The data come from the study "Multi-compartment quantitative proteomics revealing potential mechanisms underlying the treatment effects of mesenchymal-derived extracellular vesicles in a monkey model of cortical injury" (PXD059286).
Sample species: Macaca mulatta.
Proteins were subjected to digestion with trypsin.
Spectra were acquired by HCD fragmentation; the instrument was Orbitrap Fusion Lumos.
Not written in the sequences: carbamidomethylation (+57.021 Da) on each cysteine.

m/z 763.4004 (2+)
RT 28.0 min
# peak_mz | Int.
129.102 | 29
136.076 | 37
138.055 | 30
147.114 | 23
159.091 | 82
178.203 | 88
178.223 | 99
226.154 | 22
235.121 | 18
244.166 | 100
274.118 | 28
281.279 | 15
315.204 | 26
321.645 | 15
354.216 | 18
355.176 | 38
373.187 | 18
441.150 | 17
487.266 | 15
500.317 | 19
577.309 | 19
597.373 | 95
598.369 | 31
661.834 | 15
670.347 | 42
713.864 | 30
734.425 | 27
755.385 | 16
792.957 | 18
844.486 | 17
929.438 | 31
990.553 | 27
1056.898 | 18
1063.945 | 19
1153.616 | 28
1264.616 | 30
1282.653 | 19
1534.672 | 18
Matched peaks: 244.166 -> y2, 597.373 -> y6, 159.091 -> W immonium, 670.347 -> y11 2+, 355.176 -> b3-H2O, 136.076 -> Y immonium, 929.438 -> b7, 713.864 -> y12 2+, 1264.616 -> b11-H2O, 129.102 -> y1-H2O, 1153.616 -> y10, 274.118 -> int(SW), 990.553 -> y9, 734.425 -> y7, 315.204 -> y3, 147.114 -> y1, 226.154 -> y2-H2O, 577.309 -> y10 2+, 1282.653 -> b11, 500.317 -> y5, 373.187 -> b3, 354.216 -> int(PGKA), 235.121 -> int(HP), 661.834 -> y11-NH3 2+, 487.266 -> y9-NH3 2+
Ranked matches:
- VSWYQQHPGKAPK: 99%
Mods: none
Theoretical neutral mass: 1524.7837 Da
Error: +1.6 ppm
Intensity explained: 68%
Observed mass: 1524.786 Da
Order not shown by the fragments: G9-K10